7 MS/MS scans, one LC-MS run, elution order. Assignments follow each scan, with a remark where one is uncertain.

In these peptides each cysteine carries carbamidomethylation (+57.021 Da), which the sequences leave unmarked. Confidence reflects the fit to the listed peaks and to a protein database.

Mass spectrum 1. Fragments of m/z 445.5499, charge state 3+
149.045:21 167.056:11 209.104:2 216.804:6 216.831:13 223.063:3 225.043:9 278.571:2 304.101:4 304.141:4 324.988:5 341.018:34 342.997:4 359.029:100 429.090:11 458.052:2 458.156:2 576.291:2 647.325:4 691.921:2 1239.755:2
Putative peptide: HGTAPSHAHTYR, probability 60%
Matched peaks: [(576.291, "y4+"), (647.325, "y5+ +A")]

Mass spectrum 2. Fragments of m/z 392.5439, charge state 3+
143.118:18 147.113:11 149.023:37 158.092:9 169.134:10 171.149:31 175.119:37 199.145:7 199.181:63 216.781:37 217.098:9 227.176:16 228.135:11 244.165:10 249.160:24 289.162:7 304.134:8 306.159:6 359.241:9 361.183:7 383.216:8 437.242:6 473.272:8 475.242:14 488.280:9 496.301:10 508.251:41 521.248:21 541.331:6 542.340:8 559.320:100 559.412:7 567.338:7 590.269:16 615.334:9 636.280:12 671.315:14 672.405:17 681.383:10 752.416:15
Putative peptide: KLGSSLDWNR, probability 90%
Matched peaks: [(175.119, "y1+ +R"), (289.162, "y2+ +N"), (475.242, "y3+ +W"), (590.269, "y4+ +D"), (473.272, "b5+"), (158.092, "y1-NH3+"), (228.135, "b5-H2O++")]
Probable second peptide in the scan: VVAGVANALAHR (3+, m/z 393.23): b2+ 199.145, y3+ 383.216, y4+ 496.301, y5+ 567.338, y6+ 681.383, y7+ 752.416

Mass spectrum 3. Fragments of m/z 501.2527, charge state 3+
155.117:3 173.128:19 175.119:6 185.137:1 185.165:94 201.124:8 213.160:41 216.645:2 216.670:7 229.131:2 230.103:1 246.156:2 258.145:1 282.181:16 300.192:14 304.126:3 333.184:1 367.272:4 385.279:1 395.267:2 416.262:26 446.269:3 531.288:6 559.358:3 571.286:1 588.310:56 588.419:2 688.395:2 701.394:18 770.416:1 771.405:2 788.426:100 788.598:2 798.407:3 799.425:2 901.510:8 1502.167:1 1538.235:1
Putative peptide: LSEEKVKSECHR, probability 90%
Matched peaks: [(175.119, "y1+ +R"), (201.124, "b2+ +LS"), (901.510, "b8+"), (173.128, "a2+")]
Probable second peptide in the scan: VLSIGDGIAR (2+, m/z 500.79): b2+ 213.160, y2+ 246.156, b3+ 300.192, y4+ 416.262, y5+ 531.288, y6+ 588.310, y7+ 701.394, y8+ 788.426

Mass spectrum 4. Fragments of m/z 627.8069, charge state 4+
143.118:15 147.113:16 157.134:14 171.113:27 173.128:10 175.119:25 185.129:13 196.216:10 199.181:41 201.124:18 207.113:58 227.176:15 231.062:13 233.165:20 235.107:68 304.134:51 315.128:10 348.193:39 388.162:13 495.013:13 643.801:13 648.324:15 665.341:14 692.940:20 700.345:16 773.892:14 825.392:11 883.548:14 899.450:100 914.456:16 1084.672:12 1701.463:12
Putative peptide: YALLSNDNAFLSYHPHQFSQR, probability 90%
Matched peaks: [(175.119, "y1+ +R"), (665.341, "y5+"), (899.450, "y7+ +PH"), (643.801, "y10++ +SYH"), (700.345, "y11++ +L"), (773.892, "y12++ +F"), (235.107, "b2+ +YA"), (348.193, "b3+ +L"), (207.113, "a2+"), (157.134, "AL-CO internal"), (173.128, "LS-CO internal"), (185.129, "AL internal"), (199.181, "LL-CO internal"), (201.124, "LS internal"), (227.176, "LL internal"), (388.162, "SYH internal")]

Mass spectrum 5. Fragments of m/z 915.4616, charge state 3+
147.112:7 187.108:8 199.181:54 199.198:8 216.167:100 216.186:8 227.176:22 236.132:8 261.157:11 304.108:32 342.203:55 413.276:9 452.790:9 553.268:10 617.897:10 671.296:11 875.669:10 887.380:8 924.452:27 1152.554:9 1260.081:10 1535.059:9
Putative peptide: ILDVNDNIPVVDRNVYEGSIEENK, probability 90%
Matched peaks: [(147.112, "y1+ +K"), (261.157, "y2+ +N"), (924.452, "y16++"), (1152.554, "y20++"), (227.176, "b2+ +IL"), (342.203, "b3+ +D"), (199.181, "a2+")]

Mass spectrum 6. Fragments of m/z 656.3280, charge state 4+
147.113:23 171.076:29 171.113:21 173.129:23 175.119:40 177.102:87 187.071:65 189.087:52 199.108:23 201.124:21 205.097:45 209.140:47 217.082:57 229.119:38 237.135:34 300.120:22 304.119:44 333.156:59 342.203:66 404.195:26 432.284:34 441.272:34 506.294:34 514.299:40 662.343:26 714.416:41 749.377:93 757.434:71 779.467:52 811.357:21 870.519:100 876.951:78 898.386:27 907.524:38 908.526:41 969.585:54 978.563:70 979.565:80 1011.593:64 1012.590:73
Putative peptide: HVQETTDSILSHFQHLSSSLAER, probability 90%
Matched peaks: [(175.119, "y1+ +R"), (662.343, "y6+"), (749.377, "y7+ +S"), (237.135, "b2+ +HV"), (811.357, "b7+"), (898.386, "b8+ +S"), (209.140, "a2+")]
Probable second peptide in the scan: GFQAQSFIATLK (2+, m/z 655.86): y1+ 147.113, b2+ 205.097, b3+ 333.156, b4+ 404.195, y4+ 432.284, y7+ 779.467, y8+ 907.524, y9+ 978.563

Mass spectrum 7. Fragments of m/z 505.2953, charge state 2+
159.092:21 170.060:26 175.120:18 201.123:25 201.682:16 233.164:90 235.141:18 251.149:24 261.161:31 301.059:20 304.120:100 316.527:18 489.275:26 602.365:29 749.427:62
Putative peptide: FIFLSINR, probability 99%
Matched peaks: [(175.120, "y1+ +R"), (489.275, "y4+ +SIN"), (602.365, "y5+ +L"), (749.427, "y6+ +F"), (261.161, "b2+ +FI"), (233.164, "a2+"), (201.123, "LS internal")]

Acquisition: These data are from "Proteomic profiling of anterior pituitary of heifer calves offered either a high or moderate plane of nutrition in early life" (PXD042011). The sample comes from Bos taurus. Sample conditions: material: anterior pituitary; time: 21 weeks of age. Enzyme used for proteolysis: trypsin. The instrument was Q Exactive HF, and the fragmentation method was HCD.